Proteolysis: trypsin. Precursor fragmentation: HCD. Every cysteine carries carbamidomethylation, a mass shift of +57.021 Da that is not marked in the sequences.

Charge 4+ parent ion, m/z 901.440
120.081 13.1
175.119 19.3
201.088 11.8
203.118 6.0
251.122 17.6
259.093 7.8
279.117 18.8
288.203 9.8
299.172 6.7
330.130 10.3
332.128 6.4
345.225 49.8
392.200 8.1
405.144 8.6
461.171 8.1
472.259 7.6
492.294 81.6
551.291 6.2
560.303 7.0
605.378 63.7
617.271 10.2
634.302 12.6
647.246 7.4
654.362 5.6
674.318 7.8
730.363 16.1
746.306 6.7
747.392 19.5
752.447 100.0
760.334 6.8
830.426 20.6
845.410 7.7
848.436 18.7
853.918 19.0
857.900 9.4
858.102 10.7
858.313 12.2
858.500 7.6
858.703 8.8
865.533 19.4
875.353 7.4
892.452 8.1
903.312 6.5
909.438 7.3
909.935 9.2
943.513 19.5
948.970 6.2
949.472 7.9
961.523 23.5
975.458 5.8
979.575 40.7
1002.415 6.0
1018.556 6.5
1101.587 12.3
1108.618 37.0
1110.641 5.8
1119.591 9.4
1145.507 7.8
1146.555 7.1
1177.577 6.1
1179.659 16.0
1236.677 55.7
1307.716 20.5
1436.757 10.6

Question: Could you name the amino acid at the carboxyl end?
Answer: R, arginine.

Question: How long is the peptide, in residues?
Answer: 34 residues.

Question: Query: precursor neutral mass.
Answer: By the relation M = (m/z − 1.00728) × 4, M is 3601.731 Da.

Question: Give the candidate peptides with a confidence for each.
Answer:
* FMLNGALTIGTMDGANVEMAEEAGAENLFIFGLR	very strong

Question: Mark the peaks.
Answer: 120.081 = Imm-F | 175.119 = y1 | 201.088 = int AE | 251.122 = a2 | 259.093 = int EE | 279.117 = b2 | 288.203 = y2 | 330.130 = int AEE | 332.128 = int EMA | 345.225 = y3 | 392.200 = b3 | 405.144 = int GTMD | 461.171 = int EMAE | 492.294 = y4 | 605.378 = y5 | 617.271 = b6-17 | 634.302 = b6 | 654.362 = y12^2 | 730.363 = b7-17 | 747.392 = b7 | 752.447 = y6 | 830.426 = b8-18 | 848.436 = b8 | 865.533 = y7 | 943.513 = b9-18 | 948.970 = y17^2 | 949.472 = y17^2 isotope | 961.523 = b9 | 979.575 = y8 | 1101.587 = b11-18 | 1108.618 = y9 | 1119.591 = b11 | 1179.659 = y10 | 1236.677 = y11 | 1307.716 = y12 | 1436.757 = y13